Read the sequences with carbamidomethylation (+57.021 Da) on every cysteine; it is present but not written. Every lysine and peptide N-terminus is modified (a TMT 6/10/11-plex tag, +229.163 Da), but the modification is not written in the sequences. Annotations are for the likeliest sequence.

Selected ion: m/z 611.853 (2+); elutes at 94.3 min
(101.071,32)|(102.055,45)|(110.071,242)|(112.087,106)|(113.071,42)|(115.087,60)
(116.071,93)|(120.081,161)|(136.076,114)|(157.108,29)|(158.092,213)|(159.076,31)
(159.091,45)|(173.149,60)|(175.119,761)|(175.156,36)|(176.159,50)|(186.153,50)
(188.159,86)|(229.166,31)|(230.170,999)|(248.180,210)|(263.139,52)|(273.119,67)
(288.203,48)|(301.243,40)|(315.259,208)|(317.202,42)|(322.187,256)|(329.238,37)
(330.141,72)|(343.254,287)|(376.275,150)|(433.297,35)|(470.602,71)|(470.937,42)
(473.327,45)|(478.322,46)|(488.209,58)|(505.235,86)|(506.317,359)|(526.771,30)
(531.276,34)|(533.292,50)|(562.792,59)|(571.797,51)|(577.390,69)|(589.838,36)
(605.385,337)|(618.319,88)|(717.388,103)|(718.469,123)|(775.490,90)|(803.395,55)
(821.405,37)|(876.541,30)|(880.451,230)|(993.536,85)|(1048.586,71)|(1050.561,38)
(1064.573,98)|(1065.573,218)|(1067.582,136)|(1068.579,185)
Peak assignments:
175.119 y1 +R
505.235 y5
618.319 y6 +I
717.388 y7 +V
880.451 y8 +Y
343.254 b1 +L
506.317 b2 +Y
605.385 b3 +V
718.469 b4 +I
775.490 b5 +G
876.541 b6 +T
1048.586 b8 +GD
157.108 y1-H2O
158.092 y1-NH3
273.119 y2-NH3
330.141 y3-NH3
488.209 y5-NH3
315.259 a1
478.322 a2
577.390 a3
159.076 int(GT)
263.139 int(YV)
112.087 Imm-R-NH3
136.076 Imm-Y
230.170 whole tag
Peptide: LYVIGTGDR, 99%
Share of listed intensity explained: 60% | Backbone bonds with an ion: 7 of 8 | Taxon: Mus musculus | Measured neutral mass: 1221.691 Da | Order taken from the database: G7-D8

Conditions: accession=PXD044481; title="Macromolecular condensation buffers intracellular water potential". The sample was obtained from Mus musculus. Sample details: material: primary lung fibroblasts; tmt channels: control, hypoosmotic, hyperosmotic, low temperature, high temperature (duplicates) mixed in one run. The digestion used trypsin. Recorded with HCD fragmentation (instrument: Q Exactive).